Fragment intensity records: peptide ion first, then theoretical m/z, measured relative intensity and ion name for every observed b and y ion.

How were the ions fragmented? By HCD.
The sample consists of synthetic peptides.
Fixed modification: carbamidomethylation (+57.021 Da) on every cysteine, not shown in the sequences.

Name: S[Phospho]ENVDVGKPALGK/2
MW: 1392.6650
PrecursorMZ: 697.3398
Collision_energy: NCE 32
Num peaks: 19
147.1128 8 y1
204.1343 30 y2
297.0482 6 b2
317.2183 15 y3
385.2502 2 y8++
388.2554 4 y4
411.0912 16 b3
442.7636 7 y9++
485.3082 100 y5
492.2979 11 y10++
549.3193 17 y11++
613.4032 9 y6
613.8406 4 y12++
625.1865 3 b5
670.4246 71 y7
769.4930 39 y8
884.5200 88 y9
983.5884 31 y10
1097.6313 5 y11

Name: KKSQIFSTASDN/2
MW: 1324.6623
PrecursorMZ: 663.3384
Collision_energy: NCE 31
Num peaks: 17
133.0608 100 y1
248.0877 61 y2
257.1972 13 b2
335.1198 38 y3
344.2292 11 b3
406.1569 23 y4
507.2045 19 y5
585.3719 53 b5
594.2366 21 y6
597.3117 41 b11++
732.4403 42 b6
741.3050 14 y7
819.4723 23 b7
920.5200 38 b8
991.5571 59 b9
1078.5891 19 b10
1193.6161 37 b11

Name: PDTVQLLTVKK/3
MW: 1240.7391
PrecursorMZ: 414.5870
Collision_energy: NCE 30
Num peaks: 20
147.1128 17 y1
213.0870 16 b2
238.1656 10 y4++
275.2078 51 y2
294.7076 8 y5++
314.1347 37 b3
351.2496 1 y6++
374.2762 21 y3
413.2031 45 b4
415.2789 1 y7++
464.8131 2 y8++
475.3239 100 y4
515.3370 2 y9++
541.2617 65 b5
572.8505 6 y10++
588.4079 55 y5
654.3457 27 b6
701.4920 22 y6
829.5505 7 y7
928.6190 2 y8

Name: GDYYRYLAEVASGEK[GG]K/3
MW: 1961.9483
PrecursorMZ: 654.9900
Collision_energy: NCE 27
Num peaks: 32
147.1128 4 y1
173.0557 2 b2
331.6770 7 y5++
336.1190 2 b3
367.1956 10 y6++
389.2507 16 y2
409.6770 1 b6++
416.7298 7 y7++
466.2191 6 b7++
481.2511 2 y8++
501.7376 14 b8++
518.2933 7 y3
566.2589 35 b9++
575.3148 40 y4
615.7931 16 b10++
651.3117 5 b11++
655.2834 22 b5
662.3468 100 y5
694.8277 2 b12++
732.8939 2 y12++
733.3839 97 y6
814.4255 8 y13++
818.3468 7 b6
832.4523 21 y7
895.9572 5 y14++
931.4308 16 b7
961.4949 10 y8
1002.4680 26 b8
1032.5320 7 y9
1131.5105 74 b9
1230.5790 12 b10
1301.6161 3 b11

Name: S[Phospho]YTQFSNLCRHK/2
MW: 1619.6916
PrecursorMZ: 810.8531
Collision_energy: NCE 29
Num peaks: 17
147.1128 20 y1
284.1717 28 y2
331.0690 11 b2
432.1166 12 b3
440.2728 17 y3
595.2984 51 y9++
600.3035 36 y4
645.8222 84 y10++
707.2437 8 b5
727.3539 59 y11++
737.8003 12 b11++
827.4305 37 y6
914.4625 100 y7
1061.5309 91 y8
1189.5895 35 y9
1290.6372 6 y10
1337.5344 6 b10

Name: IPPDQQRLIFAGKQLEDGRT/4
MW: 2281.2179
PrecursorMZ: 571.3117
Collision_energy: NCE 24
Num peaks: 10
120.0655 3 y1
211.1441 11 b2
333.1881 3 y3
577.2576 1 y5
611.3148 3 y11++
620.6744 4 y16+++
690.3417 3 y6
691.3676 100 y18+++
723.7186 17 y19+++
724.3988 10 y13++

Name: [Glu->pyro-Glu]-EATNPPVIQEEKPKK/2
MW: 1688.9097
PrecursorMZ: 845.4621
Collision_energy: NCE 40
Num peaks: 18
147.1128 27 y1
183.0764 23 b2
275.2078 26 y2
284.1241 31 b3
372.2605 100 y3
398.1670 58 b4
495.2198 16 b5
500.3555 34 y4
598.3559 23 y10++
629.3981 17 y5
646.8823 48 y11++
691.3409 4 b7
758.4407 18 y6
886.4993 20 y7
999.5833 39 y8
1098.6517 16 y9
1195.7045 56 y10
1292.7573 33 y11

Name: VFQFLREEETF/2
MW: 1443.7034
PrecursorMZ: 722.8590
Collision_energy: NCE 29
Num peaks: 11
166.0863 66 y1
247.1441 38 b2
267.1339 71 y2
375.2027 19 b3
810.3629 20 y6
920.4988 15 b7
923.4469 38 y7
1049.5415 43 b8
1070.5153 91 y8
1178.5841 100 b9
1198.5739 94 y9

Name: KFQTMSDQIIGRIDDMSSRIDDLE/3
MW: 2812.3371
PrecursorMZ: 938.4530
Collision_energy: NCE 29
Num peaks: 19
148.0604 22 y1
276.1707 56 b2
404.2292 33 b3
636.3174 11 b5
811.3779 33 y14++
817.4219 22 b14++
838.3763 22 b7
867.9200 22 y15++
874.9354 44 b15++
924.4620 22 y16++
988.4913 89 y17++
1046.0048 11 y18++
1065.4882 56 y9
1089.5208 67 y19++
1155.0410 78 y20++
1180.5150 22 y10
1205.5648 100 y21++
1269.5941 67 y22++
1343.1284 78 y23++

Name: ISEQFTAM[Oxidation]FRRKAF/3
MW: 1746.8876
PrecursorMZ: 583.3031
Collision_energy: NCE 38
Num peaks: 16
166.0863 39 y1
183.1128 25 y3++
201.1234 43 b2
237.1234 7 y2
365.2183 11 y3
412.7481 11 y6++
486.2658 4 y7++
521.3195 11 y4
521.7844 14 y8++
572.3082 43 y9++
645.8424 54 y10++
692.3455 7 b11++
709.8717 43 y11++
756.3930 4 b12++
774.3930 39 y12++
817.9090 100 y13++

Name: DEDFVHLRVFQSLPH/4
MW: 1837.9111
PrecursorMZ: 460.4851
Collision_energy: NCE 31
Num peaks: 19
156.0768 63 y1
245.0768 20 b2
253.1295 100 y2
360.1038 4 b3
366.2136 5 y3
411.8999 49 y10+++
444.9227 27 y11+++
453.2456 15 y4
492.2747 15 y8++
493.9455 18 y12+++
532.2878 60 y13+++
548.8167 39 y9++
575.3020 5 y14+++
581.3042 5 y5
617.3462 59 y10++
666.8804 20 y11++
728.3726 6 y6
737.3597 3 b12++
983.5421 3 y8

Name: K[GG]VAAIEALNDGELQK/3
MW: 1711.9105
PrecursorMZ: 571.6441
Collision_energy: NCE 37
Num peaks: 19
147.1128 21 y1
242.6475 2 b4++
275.1714 30 y2
342.2136 18 b2
363.7109 3 b6++
388.2554 46 y3
413.2507 20 b3
484.2878 64 b4
517.2980 8 y4
574.3195 63 y5
597.3719 73 b5
689.3464 46 y6
726.4145 76 b6
797.4516 73 b7
803.3893 100 y7
910.5356 5 b8
916.4734 20 y8
987.5106 13 y9
1116.5531 3 y10